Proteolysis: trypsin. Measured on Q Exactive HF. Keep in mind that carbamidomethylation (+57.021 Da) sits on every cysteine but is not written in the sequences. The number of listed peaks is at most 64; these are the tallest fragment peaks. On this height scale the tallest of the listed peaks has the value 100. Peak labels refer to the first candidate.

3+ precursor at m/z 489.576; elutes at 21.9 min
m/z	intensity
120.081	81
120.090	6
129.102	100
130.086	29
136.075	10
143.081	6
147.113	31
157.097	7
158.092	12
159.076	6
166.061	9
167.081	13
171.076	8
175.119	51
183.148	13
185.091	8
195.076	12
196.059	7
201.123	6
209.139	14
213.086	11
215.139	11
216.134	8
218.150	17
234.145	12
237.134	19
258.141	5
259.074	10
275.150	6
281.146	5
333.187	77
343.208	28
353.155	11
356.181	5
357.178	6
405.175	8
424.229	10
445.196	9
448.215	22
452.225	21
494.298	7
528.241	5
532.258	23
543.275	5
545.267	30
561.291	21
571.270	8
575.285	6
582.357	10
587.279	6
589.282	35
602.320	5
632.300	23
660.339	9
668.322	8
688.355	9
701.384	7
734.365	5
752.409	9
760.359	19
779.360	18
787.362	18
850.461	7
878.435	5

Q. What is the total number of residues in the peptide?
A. It has 14 residues.

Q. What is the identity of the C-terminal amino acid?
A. That is arginine (R).

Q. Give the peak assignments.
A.
  120.08 F immonium
  157.10 int. SP-28
  158.09 y1-17
  159.08 int. GT
  167.08 int. SP-18
  175.12 y1
  185.09 int. SP
  209.14 int. HV-28
  213.09 int. PD
  237.13 int. HV
  333.19 y3
  353.16 b4
  424.23 a5
  448.22 y4
  452.23 b5
  528.24 y5-17
  545.27 y5
  561.29 a6
  571.27 b6-18
  587.28 b12-18^2
  589.28 b6
  632.30 y6
  668.32 y12-17^2
  688.36 b7
  779.36 y7
  878.44 y8

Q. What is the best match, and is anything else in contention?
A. GGTHVHVFSPDGTR
Assignment confidence: near certain, 99%
Other contenders: n/a

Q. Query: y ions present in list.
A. y1, y3, y4, y5, y6, y7 and y8.

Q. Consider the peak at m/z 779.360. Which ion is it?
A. m/z 779.360 is identified as y7, representing the last 7 residues (FSPDGTR), charge 1+.

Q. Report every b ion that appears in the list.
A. b4, b5, b6 and b7.